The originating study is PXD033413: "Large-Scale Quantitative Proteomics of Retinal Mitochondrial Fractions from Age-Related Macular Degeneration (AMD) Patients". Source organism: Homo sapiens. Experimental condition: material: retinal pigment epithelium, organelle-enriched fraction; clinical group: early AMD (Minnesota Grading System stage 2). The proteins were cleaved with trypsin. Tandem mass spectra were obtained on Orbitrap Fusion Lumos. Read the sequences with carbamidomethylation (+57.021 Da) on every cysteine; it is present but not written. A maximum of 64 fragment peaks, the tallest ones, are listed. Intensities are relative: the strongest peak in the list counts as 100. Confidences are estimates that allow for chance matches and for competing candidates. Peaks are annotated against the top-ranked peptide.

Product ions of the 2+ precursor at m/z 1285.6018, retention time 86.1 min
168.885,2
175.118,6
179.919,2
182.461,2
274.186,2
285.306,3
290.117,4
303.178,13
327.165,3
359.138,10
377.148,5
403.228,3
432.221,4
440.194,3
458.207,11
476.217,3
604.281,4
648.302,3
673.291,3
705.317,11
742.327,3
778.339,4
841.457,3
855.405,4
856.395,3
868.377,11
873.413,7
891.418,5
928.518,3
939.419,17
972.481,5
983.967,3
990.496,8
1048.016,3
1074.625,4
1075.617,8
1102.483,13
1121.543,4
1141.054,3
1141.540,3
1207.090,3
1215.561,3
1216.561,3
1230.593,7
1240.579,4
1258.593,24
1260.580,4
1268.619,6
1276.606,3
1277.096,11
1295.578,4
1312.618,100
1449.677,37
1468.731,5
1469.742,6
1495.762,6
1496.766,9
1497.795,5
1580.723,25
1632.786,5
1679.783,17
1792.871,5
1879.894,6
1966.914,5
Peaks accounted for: y1+ +R at 175.12, y2+ +Q at 303.18, y3+ +E at 432.22, y5+ +SE at 648.30, y6+ +G at 705.32, y7+ +Y at 868.38, y8+ +A at 939.42, y9+ +Y at 1102.48, y10+ +I at 1215.56, y11+ +P at 1312.62, y12+ +H at 1449.68, y13+ +M at 1580.72, y14+ +V at 1679.78, y15+ +L at 1792.87, y16+ +S at 1879.89, y17+ +S at 1966.91, y17++ at 983.97, y18++ +Q at 1048.02, y20++ +SV at 1141.05, b3+ +SAM at 290.12, b4+ +S at 377.15, b5+ +V at 476.22, b6+ +Q at 604.28, b8+ +SS at 778.34, b9+ +L at 891.42, b10+ +V at 990.50, b11+ +M at 1121.54, b12+ +H at 1258.59, b14+ +PI at 1468.73, y11-NH3+ at 1295.58, b4-H2O+ at 359.14, b5-H2O+ at 458.21, b7-H2O+ at 673.29, b9-H2O+ at 873.41, b10-H2O+ at 972.48, b12-H2O+ at 1240.58, a12+ at 1230.59, precursor-H2O++ at 1276.61, precursor-NH3++ at 1277.10, y10+ iso1 at 1216.56, b14+ iso1 at 1469.74
Candidate: SAMSVQSSLVMHPIYAYGSEEQR - 99%
Mods: none
Formula: C110H172N30O37S2
Calculated mass: 2569.1941 Da
Precursor error: -2.0 ppm
Intensity explained: 83%
Source protein: Glutaryl-CoA dehydrogenase, mitochondrial (GCDH, Q92947)
Neutral mass: 2569.189 Da